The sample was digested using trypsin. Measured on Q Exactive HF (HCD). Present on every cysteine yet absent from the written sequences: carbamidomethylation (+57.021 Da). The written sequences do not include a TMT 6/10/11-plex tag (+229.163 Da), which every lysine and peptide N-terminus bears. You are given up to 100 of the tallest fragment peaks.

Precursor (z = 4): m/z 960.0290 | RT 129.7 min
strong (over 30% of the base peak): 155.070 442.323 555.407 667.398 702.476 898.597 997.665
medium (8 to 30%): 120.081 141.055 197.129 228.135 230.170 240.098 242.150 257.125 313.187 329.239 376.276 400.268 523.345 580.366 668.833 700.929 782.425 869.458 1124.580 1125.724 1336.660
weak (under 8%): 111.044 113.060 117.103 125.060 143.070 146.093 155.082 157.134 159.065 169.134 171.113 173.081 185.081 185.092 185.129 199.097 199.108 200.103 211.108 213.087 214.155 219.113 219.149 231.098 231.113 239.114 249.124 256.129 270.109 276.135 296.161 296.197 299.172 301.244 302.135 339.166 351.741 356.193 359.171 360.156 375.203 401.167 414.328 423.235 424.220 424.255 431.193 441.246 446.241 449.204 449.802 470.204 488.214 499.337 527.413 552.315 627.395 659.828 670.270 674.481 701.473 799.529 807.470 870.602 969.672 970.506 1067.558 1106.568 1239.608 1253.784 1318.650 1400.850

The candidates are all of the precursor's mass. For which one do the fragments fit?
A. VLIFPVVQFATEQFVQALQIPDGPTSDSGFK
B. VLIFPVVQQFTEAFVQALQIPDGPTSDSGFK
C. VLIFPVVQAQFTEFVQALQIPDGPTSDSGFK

It is B, VLIFPVVQQFTEAFVQALQIPDGPTSDSGFK. Matching b and y ions: 20 for A, 22 for B and 20 for C.

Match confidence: 99%
Fragment ions: 120.081: F immonium | 155.082: internal-GP | 157.134: internal-AL-CO | 169.134: internal-PV-CO | 171.113: internal-PT-CO | 185.092: internal-PD-CO | 185.129: internal-AL | 197.129: internal-PV | 199.108: internal-PT | 200.103: internal-QA | 213.087: internal-PD | 214.155: internal-LQ-CO | 219.113: internal-AF | 228.135: internal-VQ | 230.170: cleaved tag | 231.098: internal-TE | 231.113: internal-FT-H2O | 242.150: internal-LQ | 249.124: internal-FT | 256.129: internal-GPT | 257.125: internal-QQ | 270.109: internal-PDG | 276.135: internal-QF | 296.197: internal-PVV | 299.172: internal-VQA | 301.244: a1 | 302.135: internal-TEA | 313.187: internal-QAL | 329.239: b1 | 356.193: internal-VQQ | 375.203: internal-FVQ | 376.276: y1 | 401.167: internal-PTSD | 414.328: a2 | 424.255: internal-PVVQ | 441.246: internal-QALQ | 442.323: b2 | 446.241: internal-AFVQ | 449.204: internal-FTEA | 523.345: y2 | 527.413: a3 | 552.315: internal-PVVQQ | 555.407: b3 | 580.366: y3 | 659.828: y11-H2O²⁺ | 667.398: y4 | 668.833: y11²⁺ | 674.481: a4 | 702.476: b4 | 782.425: y5 | 799.529: b5 | 869.458: y6 | 870.602: a6 | 898.597: b6 | 969.672: a7 | 970.506: y7 | 997.665: b7 | 1067.558: y8 | 1106.568: y9-H2O | 1124.580: y9 | 1125.724: b8 | 1239.608: y10 | 1253.784: b9 | 1318.650: y11-H2O | 1336.660: y11 | 1400.850: b10